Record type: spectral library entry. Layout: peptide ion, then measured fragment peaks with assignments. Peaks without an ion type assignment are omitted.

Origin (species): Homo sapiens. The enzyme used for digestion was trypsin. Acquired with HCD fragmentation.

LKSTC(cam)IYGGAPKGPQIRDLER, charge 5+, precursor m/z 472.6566
* 136.076 (100) imm(Y)
* 498.610 (66) y14^3
* 654.872 (54) y11^2
* 552.964 (49) y15^3
* 175.119 (34) y1
* 436.917 (32) y11^3
* 542.298 (30) y9^2
* 606.347 (19) y10^2
* 590.294 (18) b5
* 278.113 (16) internal YGG
* 101.071 (13) imm(Q)
* 479.603 (12) y13^3
* 133.043 (11) imm(C(cam))
* 533.291 (11) y9-18^2
* 703.382 (9) b6
* 102.055 (9) imm(E)
* 242.186 (8) b2
* 417.245 (7) y3
* 295.652 (6) b5^2
Reliability: 0.99

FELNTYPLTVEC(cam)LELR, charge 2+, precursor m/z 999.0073
* 1229.657 (100) y10
* 277.118 (20) b2
* 1392.721 (17) y11
* 120.081 (11) imm(F)
* 1493.771 (9) y12
* 1019.525 (9) y8
* 249.123 (8) a2
* 136.076 (8) imm(Y)
* 819.399 (8) y6
* 918.471 (7) y7
* 587.280 (6) b5-18
* 1132.591 (6) y9
* 175.119 (6) y1
* 751.336 (6) b6-17
* 216.098 (5) internal NT
* 390.203 (5) b3
* 311.171 (5) internal LNT-18
* 504.244 (5) b4
* 1001.501 (5) y8-18
* 605.292 (4) b5
* 329.181 (4) internal LNT
* 288.203 (4) y2
* 750.341 (4) b6-18
* 228.135 (4) internal LN
* 615.335 (4) y10^2
* 690.362 (4) y5
* 989.990 (2) parent-18^2
* 768.361 (2) b6
* 197.129 (2) internal LT-18
* 201.124 (2) internal TV
* 215.138 (2) internal LT
* 458.222 (2) internal ELNT
* 487.215 (2) b4-17
* 852.444 (2) y14-17^2
* 211.144 (2) internal PL
* 173.129 (1) internal TV-28
* 1212.646 (1) y10-17
Reliability: 0.99

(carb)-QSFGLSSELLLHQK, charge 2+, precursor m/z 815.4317
* 1054.586 (100) y9
* 120.081 (89) imm(F)
* 172.072 (82) b1
* 1224.701 (70) y11
* 463.195 (69) b4
* 259.104 (62) b2
* 412.231 (56) y3
* 967.548 (40) y8
* 1458.788 (40) y13
* 729.898 (38) y13^2
* 751.481 (37) y6
* 525.313 (37) y4
* 144.077 (37) a1
* 129.103 (36) y1-18
* 241.094 (34) b2-18
* 147.112 (33) y1
* 275.171 (19) y2
* 446.165 (18) b4-17
* 388.161 (16) b3-18
* 638.392 (15) y5
* 576.277 (14) b5
* 258.146 (13) y2-17
* 686.887 (12) y12^2 M+1
* 686.383 (12) y12^2
* 721.385 (11) y13-17^2
* 389.143 (11) b3-17
* 1167.670 (10) y10
Reliability: 0.99

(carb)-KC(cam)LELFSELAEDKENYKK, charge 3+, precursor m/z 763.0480
* 129.102 (100) y1-18
* 315.112 (93) b2-17
* 172.108 (67) b1
* 1124.555 (48) y9
* 403.164 (45) internal C(cam)LE
* 857.437 (40) y14^2
* 147.113 (39) y1
* 1453.717 (31) y12
* 801.395 (31) y13^2 M+1
* 1053.520 (30) y8
* 1237.644 (29) y10
* 924.478 (27) y7
* 136.076 (25) imm(Y)
* 809.452 (25) y6
* 681.357 (23) y5
* 800.895 (22) y13^2
* 356.218 (22) internal LEL
* 921.963 (22) y15^2
* 1600.781 (21) y13
* 552.313 (21) y4
* 727.364 (20) y12^2
* 130.086 (20) y1-17
* 275.208 (18) y2
* 120.081 (16) imm(F)
* 619.330 (15) y10^2
* 428.197 (14) b3-17
* 557.240 (14) b4-17
* 1366.696 (14) y11
* 144.113 (13) a1
* 133.043 (13) imm(C(cam))
* 332.139 (13) b2
* 477.236 (12) internal ELFS
* 516.249 (12) internal C(cam)LEL
* 687.350 (12) b5
* 346.140 (10) internal FSE-18
* 574.266 (10) b4
* 912.956 (10) y15-18^2
* 330.166 (10) internal SEL
* 438.272 (9) y3
* 1035.504 (9) y8-18
* 364.150 (8) internal FSE
* 518.261 (8) y8-18^2
* 683.848 (8) y11^2
* 848.932 (7) y14-17^2
Reliability: 0.99

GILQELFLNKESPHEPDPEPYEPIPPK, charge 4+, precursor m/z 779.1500
* 341.219 (100) y3
* 940.517 (69) y8
* 470.762 (51) y8^2
* 143.119 (47) a2
* 1087.556 (31) b19^2
* 974.500 (23) b17^2
* 551.357 (21) y5
* 171.114 (20) b2
* 242.151 (18) internal LQ
* 244.167 (18) y2
* 227.103 (18) internal EP
* 390.166 (17) internal EPY
* 120.082 (17) imm(F)
* 213.088 (15) internal PD
* 1166.611 (15) y10
* 680.402 (14) y6
* 261.124 (13) internal PY
* 136.076 (13) imm(Y)
* 371.193 (12) internal LQE
* 868.457 (12) b15^2
* 843.476 (11) y7
* 129.103 (11) y1-18
* 233.130 (11) internal PY-28
* 1378.703 (11) y12
* 981.831 (9) y25^3
* 439.184 (9) internal EPDP
* 284.198 (9) b3
* 185.092 (7) internal SP
* 487.220 (7) internal PEPY
* 199.109 (6) internal EP-28
* 110.072 (6) imm(H)
* 147.114 (6) y1
* 901.443 (6) y23^3
* 342.130 (5) internal EPD
* 258.109 (5) internal QE
* 323.208 (5) y3-18
* 871.423 (5) y15^2
* 689.850 (5) y12^2
* 583.813 (5) y10^2
* 801.447 (5) b7
* 944.149 (5) y24^3
Reliability: 0.99

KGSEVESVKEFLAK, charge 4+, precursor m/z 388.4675
* 402.200 (100) b4
* 129.103 (74) y1-18
* 159.113 (54) internal SV-28
* 501.268 (47) b5
* 147.113 (45) y1
* 516.792 (33) y9-18^2
* 735.443 (30) y6
* 607.347 (29) y5
* 461.277 (28) y8^2
* 218.151 (28) y2
* 130.087 (27) y1-17
* 384.189 (27) b4-18
* 120.081 (26) imm(F)
* 483.258 (22) b5-18
* 525.798 (18) y9^2
* 478.304 (18) y4
* 331.234 (16) y3
* 589.337 (15) y5-18
* 368.226 (13) y6^2
* 187.109 (12) internal SV
* 186.124 (11) b2
* 473.276 (9) a5
* 200.140 (7) y2-18
* 258.146 (7) internal KE
* 273.157 (7) b3
* 145.061 (7) internal GS
* 359.712 (6) y6-17^2
* 201.124 (5) y2-17
* 417.759 (5) y7^2
* 816.421 (5) b8
* 372.192 (4) internal EFL-18
* 630.312 (4) b6
* 374.204 (4) a4
* 228.172 (3) internal VK
* 390.203 (3) internal EFL
* 240.136 (3) internal KE-18
* 169.097 (3) b2-17
* 717.430 (3) y6-18
Reliability: 0.99